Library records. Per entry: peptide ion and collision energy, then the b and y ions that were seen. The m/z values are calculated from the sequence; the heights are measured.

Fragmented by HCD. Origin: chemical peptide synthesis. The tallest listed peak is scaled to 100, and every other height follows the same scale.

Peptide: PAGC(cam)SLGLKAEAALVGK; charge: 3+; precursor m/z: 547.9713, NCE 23
147.113; 3.0 = y1 / 169.097; 16.0 = b2 /
204.134; 14.0 = y2 / 226.119; 2.0 = b3 /
303.203; 5.0 = y3 / 379.724; 2.0 = y8++ /
386.149; 1.0 = b4 / 416.287; 2.0 = y4 /
442.737; 1.0 = b9++ / 443.771; 7.0 = y9++ /
473.181; 2.0 = b5 / 478.255; 6.0 = b10++ /
487.324; 2.0 = y5 / 500.314; 2.0 = y10++ /
528.824; 5.0 = y11++ / 542.776; 3.0 = b11++ /
558.361; 6.0 = y6 / 578.295; 2.0 = b12++ /
586.265; 2.0 = b6 / 613.814; 7.0 = b13++ /
628.882; 6.0 = y13++ / 643.287; 3.0 = b7 /
670.356; 12.0 = b14++ / 687.404; 6.0 = y7 /
708.898; 4.0 = y14++ / 719.890; 6.0 = b15++ /
737.408; 100.0 = y15++ / 748.401; 2.0 = b16++ /
756.371; 13.0 = b8 / 758.441; 16.0 = y8 /
772.927; 69.0 = y16++ / 884.466; 3.0 = b9 /
886.536; 4.0 = y9 / 1056.641; 2.0 = y11

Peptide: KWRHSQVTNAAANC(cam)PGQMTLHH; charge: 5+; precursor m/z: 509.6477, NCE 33
136.078; 6.0 = y3+++ / 156.077; 100.0 = y1 /
158.094; 4.0 = b2++ / 254.137; 3.0 = y4++ /
293.136; 20.0 = y2 / 307.485; 2.0 = y8+++ /
319.658; 2.0 = y5++ / 341.854; 4.0 = b8+++ /
379.869; 4.0 = b9+++ / 383.687; 2.0 = y6++ /
403.548; 5.0 = b10+++ / 406.220; 11.0 = y3 /
412.220; 16.0 = b6++ / 460.724; 52.0 = y8++ /
461.754; 23.0 = b7++ / 471.283; 1.0 = b3 /
488.920; 1.0 = b13+++ / 507.267; 19.0 = y4 /
512.278; 21.0 = b8++ / 540.739; 21.0 = y9++ /
542.264; 5.0 = b14+++ / 569.299; 95.0 = b9++ /
597.761; 5.0 = y10++ / 604.818; 98.0 = b10++ /
608.342; 2.0 = b4 / 633.279; 7.0 = y11++ /
638.308; 17.0 = y5 / 640.336; 33.0 = b11++ /
668.798; 1.0 = y12++ / 675.855; 12.0 = b12++ /
732.876; 6.0 = b13++ / 766.366; 6.0 = y6 /
823.388; 11.0 = y7 / 920.441; 25.0 = y8 /
1080.471; 2.0 = y9

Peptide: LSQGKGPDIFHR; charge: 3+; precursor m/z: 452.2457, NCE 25
175.119; 4.0 = y1 / 201.123; 13.0 = b2 /
230.127; 2.0 = y3++ / 286.669; 3.0 = y4++ /
312.178; 5.0 = y2 / 392.203; 2.0 = b8++ /
392.709; 1.0 = y6++ / 421.219; 4.0 = y7++ /
459.246; 10.0 = y3 / 485.267; 4.0 = y8++ /
513.778; 28.0 = y9++ / 572.330; 6.0 = y4 /
577.807; 31.0 = y10++ / 621.323; 100.0 = y11++ /
687.357; 2.0 = y5 / 783.400; 5.0 = b8 /
784.410; 6.0 = y6 / 841.432; 13.0 = y7 /
896.484; 1.0 = b9 / 1026.548; 2.0 = y9

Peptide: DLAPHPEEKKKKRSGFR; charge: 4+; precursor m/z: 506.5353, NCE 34
175.119; 4.0 = y1 / 229.118; 61.0 = b2 /
300.155; 6.0 = b3 / 336.214; 1.0 = y8+++ /
375.722; 1.0 = y6++ / 378.912; 5.0 = y9+++ /
421.926; 2.0 = y10+++ / 439.770; 4.0 = y7++ /
466.241; 1.0 = y4 / 497.291; 47.0 = y12+++ /
503.817; 5.0 = y8++ / 542.978; 75.0 = y13+++ /
567.865; 4.0 = y9++ / 575.329; 34.0 = y14+++ /
599.008; 44.0 = y15+++ / 632.386; 5.0 = y10++ /
636.702; 2.0 = y16+++ / 696.907; 5.0 = y11++ /
745.434; 100.0 = y12++ / 813.963; 7.0 = y13++

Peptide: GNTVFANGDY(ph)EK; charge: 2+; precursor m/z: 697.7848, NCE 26
147.113; 2.0 = y1 / 172.072; 7.0 = b2 /
273.119; 28.0 = b3 / 276.155; 1.0 = y2 /
372.188; 10.0 = b4 / 512.195; 6.0 = y8++ /
519.185; 4.0 = y3 / 519.256; 2.0 = b5 /
561.729; 2.0 = y9++ / 590.293; 2.0 = b6 /
612.253; 3.0 = y10++ / 634.212; 3.0 = y4 /
691.233; 18.0 = y5 / 805.276; 24.0 = y6 /
876.313; 41.0 = y7 / 1023.382; 100.0 = y8 /
1122.450; 15.0 = y9 / 1223.498; 4.0 = y10